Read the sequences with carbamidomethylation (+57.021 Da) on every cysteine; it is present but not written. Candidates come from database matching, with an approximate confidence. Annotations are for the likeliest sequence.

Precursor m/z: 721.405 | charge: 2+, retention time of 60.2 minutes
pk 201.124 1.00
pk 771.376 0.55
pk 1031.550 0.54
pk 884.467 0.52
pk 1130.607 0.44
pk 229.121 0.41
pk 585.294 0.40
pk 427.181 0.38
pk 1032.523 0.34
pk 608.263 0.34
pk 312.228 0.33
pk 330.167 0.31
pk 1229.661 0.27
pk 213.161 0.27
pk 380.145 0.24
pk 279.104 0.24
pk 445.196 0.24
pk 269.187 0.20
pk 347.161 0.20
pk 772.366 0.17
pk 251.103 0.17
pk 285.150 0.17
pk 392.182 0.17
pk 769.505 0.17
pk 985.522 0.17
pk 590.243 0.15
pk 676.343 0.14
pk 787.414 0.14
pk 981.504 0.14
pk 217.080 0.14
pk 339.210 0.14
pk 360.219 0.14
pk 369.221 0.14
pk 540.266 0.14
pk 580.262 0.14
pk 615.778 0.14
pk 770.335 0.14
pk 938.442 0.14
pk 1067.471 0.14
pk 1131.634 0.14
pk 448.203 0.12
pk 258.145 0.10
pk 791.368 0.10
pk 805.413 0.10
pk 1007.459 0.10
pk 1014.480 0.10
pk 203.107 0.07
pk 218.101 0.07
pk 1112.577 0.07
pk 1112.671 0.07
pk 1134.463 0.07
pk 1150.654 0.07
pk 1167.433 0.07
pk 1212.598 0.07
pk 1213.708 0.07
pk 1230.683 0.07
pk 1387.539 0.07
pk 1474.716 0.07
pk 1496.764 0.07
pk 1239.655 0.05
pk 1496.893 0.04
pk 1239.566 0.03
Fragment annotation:
- 771.38: y7
- 884.47: y8 +L
- 1130.61: y10 +VF
- 1229.66: y11 +V
- 213.16: b2 +LV
- 312.23: b3 +V
- 1014.48: y9-17
- 1112.58: y10-18
Candidate sequences:
1. LVVVFLADHSVSR 0.85
Mods: none
Chemical formula: C66H108N18O18
Intensity explained: 21%
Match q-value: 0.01
Observed mass: 1440.795 Da
Order not fixed by the main ion series: L1-V2, V4-F5, A7-R13

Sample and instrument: The sample analysed here came from Oncorhynchus mykiss. Sample conditions: material: posterior intestinal mucosa; treatment: mock exposure (sterile tryptic soya broth); time: 3 days post exposure; extract: FASP tryptic digest. The protease used was trypsin. MS/MS acquired on TripleTOF 5600.